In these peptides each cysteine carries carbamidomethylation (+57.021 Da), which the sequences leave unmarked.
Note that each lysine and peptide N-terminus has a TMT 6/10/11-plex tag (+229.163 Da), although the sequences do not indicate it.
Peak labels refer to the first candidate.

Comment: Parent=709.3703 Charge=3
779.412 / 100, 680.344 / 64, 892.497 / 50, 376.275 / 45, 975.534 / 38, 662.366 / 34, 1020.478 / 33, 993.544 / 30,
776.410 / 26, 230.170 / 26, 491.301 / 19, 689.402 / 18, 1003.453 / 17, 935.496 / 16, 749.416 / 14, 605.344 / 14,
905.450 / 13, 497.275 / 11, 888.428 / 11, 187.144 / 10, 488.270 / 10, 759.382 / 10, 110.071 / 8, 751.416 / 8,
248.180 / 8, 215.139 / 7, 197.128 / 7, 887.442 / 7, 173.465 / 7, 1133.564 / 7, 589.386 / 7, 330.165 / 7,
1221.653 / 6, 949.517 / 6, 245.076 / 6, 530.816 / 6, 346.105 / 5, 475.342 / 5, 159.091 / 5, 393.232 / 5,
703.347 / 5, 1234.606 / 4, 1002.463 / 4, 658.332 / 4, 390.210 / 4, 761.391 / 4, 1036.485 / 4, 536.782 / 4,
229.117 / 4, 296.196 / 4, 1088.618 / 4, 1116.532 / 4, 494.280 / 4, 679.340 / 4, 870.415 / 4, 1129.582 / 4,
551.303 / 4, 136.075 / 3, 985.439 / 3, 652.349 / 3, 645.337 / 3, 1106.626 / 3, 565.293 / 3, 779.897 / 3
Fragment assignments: y1 +K (376.275), y2 +D (491.301), y3 +N (605.344), y4 +G (662.366), y5 +N (776.410), y6 +E (905.450), y7 +D (1020.478), y8 +I (1133.564), y9 +T (1234.606), b1 +Y (393.232), b2 +T (494.280), b3 +G (551.303), b4 +E (680.344), b5 +V (779.412), b6 +L (892.497), b7 +T (993.544), b8 +I (1106.626), b9 +D (1221.653), y4-NH3 (645.337), y5-NH3 (759.382), y6-H2O (887.442), y6-NH3 (888.428), y7-H2O (1002.463), y7-NH3 (1003.453), y8-NH3 (1116.532), y12-NH3 2+ (779.897), b7-H2O (975.534), b8-H2O (1088.618), a4 (652.349), a5 (751.416), int(LT-CO) (187.144), int(LT-H2O) (197.128), int(LT) (215.139), int(EV) (229.117), int(DE) (245.076), int(TID) (330.165), imm. Y (136.075), cleaved tag (230.170)
Likeliest peptide: YTGEVLTIDENGNDK
How sure: 0.99
PTMs: only the fixed ones
Molecular formula: C86[13C]8H150N20[15N]2O33
Monoisotopic mass: 2125.0945 Da
Mass error: -2.5 ppm
Explained intensity: 79%
Cleavages seen: 14 of 14
Protein: Succinate dehydrogenase [ubiquinone] flavoprotein subunit, mitochondrial (CTHT_0057970, G0SCP6)
Location: 418-432
Taxon: Chaetomium thermophilum

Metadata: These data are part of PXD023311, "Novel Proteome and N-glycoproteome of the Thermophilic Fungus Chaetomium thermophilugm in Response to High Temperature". Sample source (organism): Thermochaetoides thermophila. Experimental condition: strain: CGMCC 3.17990; material: mycelium; medium: CCM medium; time: 3 days growth; temperature: 30, 50 and 55 °C mixed in one TMT set; fraction: 4. Protein cleavage by trypsin. The spectra come from Q Exactive Plus, and fragmentation was by HCD.